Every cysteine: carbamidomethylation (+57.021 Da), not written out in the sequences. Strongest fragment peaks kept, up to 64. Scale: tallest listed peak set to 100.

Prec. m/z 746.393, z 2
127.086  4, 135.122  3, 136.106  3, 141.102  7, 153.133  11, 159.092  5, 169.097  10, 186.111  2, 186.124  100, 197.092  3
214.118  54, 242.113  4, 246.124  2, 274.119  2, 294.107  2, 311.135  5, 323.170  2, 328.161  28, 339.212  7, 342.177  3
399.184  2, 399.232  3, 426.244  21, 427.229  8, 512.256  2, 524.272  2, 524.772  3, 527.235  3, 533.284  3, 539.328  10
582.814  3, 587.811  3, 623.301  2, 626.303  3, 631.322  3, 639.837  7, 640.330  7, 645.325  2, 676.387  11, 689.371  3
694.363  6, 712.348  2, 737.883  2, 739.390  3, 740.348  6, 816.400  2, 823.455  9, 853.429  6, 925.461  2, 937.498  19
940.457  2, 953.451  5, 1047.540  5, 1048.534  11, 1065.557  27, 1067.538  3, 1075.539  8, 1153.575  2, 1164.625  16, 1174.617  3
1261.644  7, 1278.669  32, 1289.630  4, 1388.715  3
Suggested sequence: NVNVQNFHISWK[Label:13C(6)]
Conf.: 99%
Formula: C62[13C]6H100N20O18
Backbone bonds with an ion: 11 of 11
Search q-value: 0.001
Species: Homo sapiens
Neutral mass: 1490.771 Da
Order not shown by the fragments: none
Assignments:
135.12  y1-H2O
136.11  y1-NH3
153.13  y1
159.09  imm(W)
186.12  a2
197.09  b2-NH3
214.12  b2
246.12  internal SW-CO
274.12  internal SW
311.14  b3-NH3
328.16  b3
339.21  y2
342.18  internal NVQ
399.23  a4
426.24  y3
427.23  b4
512.26  internal NFHI
524.27  y8-H2O++
524.77  b9-H2O++
527.24  internal QNFH
533.28  y8++
539.33  y4
582.81  y9++
631.32  y10-NH3++
639.84  y10++
640.33  y10++ isotope
676.39  y5
689.37  y11++
737.88  precursor-NH3++
816.40  b7
823.46  y6
925.46  a8
937.50  y7
953.45  b8
1047.54  y8-H2O
1048.53  b9-H2O
1065.56  y8
1153.58  b10
1164.63  y9
1261.64  y10-NH3
1278.67  y10

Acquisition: Organism of origin: Homo sapiens. The study asks how the E3 ligase adaptor ASB11 controls purinosome formation through ubiquitination of the purine synthesis enzyme PAICS. Cells overexpressing ASB11 (heavy SILAC) or an empty vector (light SILAC) were treated with MG132 and mixed, and ubiquitinated peptides were enriched to map ASB11 substrates. Digestion protease: trypsin. Precursors were fragmented using HCD.